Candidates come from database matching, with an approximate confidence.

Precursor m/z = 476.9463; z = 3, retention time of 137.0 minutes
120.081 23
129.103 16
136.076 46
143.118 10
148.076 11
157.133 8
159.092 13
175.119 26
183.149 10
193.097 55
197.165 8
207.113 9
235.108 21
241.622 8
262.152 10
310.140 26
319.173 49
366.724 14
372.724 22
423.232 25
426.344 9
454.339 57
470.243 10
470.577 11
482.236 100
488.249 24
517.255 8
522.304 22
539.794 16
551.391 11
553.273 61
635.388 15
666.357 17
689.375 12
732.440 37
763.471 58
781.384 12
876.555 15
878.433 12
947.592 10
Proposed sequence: KLVIPPDLAYGSR
Match probability: 99%
Intensity explained: 63%; Cleavages seen: 9 of 12; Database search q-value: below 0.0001; Order not shown by the fragments: K1-I4
Fragment matches:
120.081 23 unassigned
129.103 16 unassigned
136.076 46 imm Y
143.118 10 unassigned
148.076 11 unassigned
157.133 8 unassigned
159.092 13 unassigned
175.119 26 y1
183.149 10 unassigned
193.097 55 unassigned
197.165 8 unassigned
207.113 9 int AY-CO
235.108 21 int AY
241.622 8 y4²⁺
262.152 10 y2
310.140 26 int PPD
319.173 49 y3
366.724 14 unassigned
372.724 22 unassigned
423.232 25 unassigned
426.344 9 a4
454.339 57 b4
470.243 10 unassigned
470.577 11 unassigned
482.236 100 y4
488.249 24 y9²⁺
517.255 8 unassigned
522.304 22 unassigned
539.794 16 unassigned
551.391 11 b5
553.273 61 y5
635.388 15 unassigned
666.357 17 y6
689.375 12 unassigned
732.440 37 unassigned
763.471 58 b7
781.384 12 y7
876.555 15 b8
878.433 12 y8
947.592 10 b9

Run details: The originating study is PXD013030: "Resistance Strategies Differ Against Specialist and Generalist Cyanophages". Sample details: organism: Synechococcus; treatment: cyanophage infection. The sample was digested using trypsin. Spectra were recorded on Q Exactive using HCD fragmentation.